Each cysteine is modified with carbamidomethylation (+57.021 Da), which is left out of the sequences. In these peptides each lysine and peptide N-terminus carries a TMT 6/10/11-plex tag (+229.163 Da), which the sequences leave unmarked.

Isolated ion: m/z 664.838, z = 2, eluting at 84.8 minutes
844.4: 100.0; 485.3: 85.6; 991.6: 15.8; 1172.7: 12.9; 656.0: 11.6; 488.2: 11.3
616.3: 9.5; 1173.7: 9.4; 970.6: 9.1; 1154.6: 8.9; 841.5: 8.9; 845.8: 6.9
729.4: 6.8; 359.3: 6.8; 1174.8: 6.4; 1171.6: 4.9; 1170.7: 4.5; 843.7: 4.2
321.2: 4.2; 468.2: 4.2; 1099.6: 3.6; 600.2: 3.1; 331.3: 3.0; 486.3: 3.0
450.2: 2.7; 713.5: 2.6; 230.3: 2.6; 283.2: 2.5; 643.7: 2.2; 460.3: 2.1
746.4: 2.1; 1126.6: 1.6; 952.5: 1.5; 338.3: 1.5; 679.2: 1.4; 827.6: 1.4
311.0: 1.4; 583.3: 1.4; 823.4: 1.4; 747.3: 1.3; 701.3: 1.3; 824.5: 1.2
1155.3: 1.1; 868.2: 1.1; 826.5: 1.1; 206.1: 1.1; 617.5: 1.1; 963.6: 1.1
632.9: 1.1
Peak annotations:
  485.3 y3
  600.2 y4
  713.5 y5
  841.5 y6
  970.6 y7
  359.3 b1
  488.2 b2
  616.3 b3
  729.4 b4
  844.4 b5
  991.6 b6
  1154.6 b7
  321.2 y2-NH3
  468.2 y3-NH3
  823.4 y6-H2O
  826.5 b5-H2O
  331.3 a1
  460.3 a2
  656.0 parent-H2O^2
  486.3 y3 M+1
  617.5 b3 M+1
Peptide: EEQLDFYR - 99%
Elemental formula: C57[13C]4H90N13[15N]O19 | Calculated mass: 1327.6611 Da | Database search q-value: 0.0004 | Neutral mass: 1327.661 Da | Order taken from the database: none

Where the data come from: The sample was obtained from Paratrimastix pyriformis. Conditions of this sample: material: cells; tmt channels: differential centrifugation subcellular fractions (LOPIT). The digestion used trypsin. Fragmentation was carried out by CID, with Orbitrap Fusion as the instrument. Expect fragment mass errors of up to 0.5 m/z.